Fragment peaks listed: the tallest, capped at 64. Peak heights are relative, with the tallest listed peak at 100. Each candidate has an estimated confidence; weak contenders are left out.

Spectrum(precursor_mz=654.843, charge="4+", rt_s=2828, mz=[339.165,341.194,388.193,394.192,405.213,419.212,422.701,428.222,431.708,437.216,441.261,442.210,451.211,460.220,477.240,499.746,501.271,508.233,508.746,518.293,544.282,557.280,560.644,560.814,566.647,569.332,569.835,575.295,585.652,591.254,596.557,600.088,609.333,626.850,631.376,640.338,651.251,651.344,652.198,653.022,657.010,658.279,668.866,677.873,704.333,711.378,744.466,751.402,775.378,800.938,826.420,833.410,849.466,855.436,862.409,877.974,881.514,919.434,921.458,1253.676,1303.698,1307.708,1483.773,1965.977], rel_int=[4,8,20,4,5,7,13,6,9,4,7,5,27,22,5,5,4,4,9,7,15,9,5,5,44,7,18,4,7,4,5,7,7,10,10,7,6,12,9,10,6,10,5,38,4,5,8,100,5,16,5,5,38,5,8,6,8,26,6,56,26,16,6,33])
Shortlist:
* ALRTGEM[Oxidation]SGPVFTDSGIHIILRTE | 0.99
Modifications: oxidation on M7
Monoisotopic mass: 2615.3377 Da
Matched intensity: 66%
Protein match: Peptidyl-prolyl cis-trans isomerase (Cadr_000025386, A0A5N4CL71)
Position in protein: 140-163
Precursor neutral mass: 2615.343 Da
Order not shown by the fragments: A1-M7, S15-I17, R22-E24
Assignments:
m/z 388.19: b7++
m/z 405.21: y3+
m/z 422.70: b8-H2O++
m/z 431.71: b8++
m/z 441.26: y7++
m/z 451.21: b9-H2O++
m/z 460.22: b9++
m/z 499.75: b10-H2O++
m/z 501.27: y13+++
m/z 508.75: b10++
m/z 518.29: y4+
m/z 566.65: y15+++
m/z 569.84: y10++
m/z 585.65: y16+++
m/z 631.38: y5+
m/z 668.87: y12-H2O++
m/z 677.87: y12++
m/z 711.38: b7-CH4SO+
m/z 744.47: y6+
m/z 751.40: y13++
m/z 775.38: b7+
m/z 800.94: y14++
m/z 849.47: y15++
m/z 855.44: b9-CH4SO+
m/z 862.41: b8+
m/z 877.97: y16++
m/z 881.51: y7+
m/z 919.43: b9+
m/z 1253.68: y11+
m/z 1483.77: y13-H2O+

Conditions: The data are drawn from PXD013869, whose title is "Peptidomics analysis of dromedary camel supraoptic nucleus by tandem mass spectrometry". The sample derives from Camelus dromedarius. Seasonal peptidomics of the dromedary camel supraoptic nucleus, part of a study linking hypothalamo-neurohypophyseal system adaptation to summer dehydration. Tissue extracts from summer (n=3) and winter (n=4) animals were pooled by season, fractionated by HPLC, and peptide-containing fractions were characterized by LC-MS/MS for qualitative comparison. The sample: run type: fraction series; material: supraoptic nucleus; setting: summer; extract: aqueous 2,5-dihydroxybenzoic acid extract, C18 HPLC fraction. Enzyme field: none; sample not digested. Data were collected on impact HD.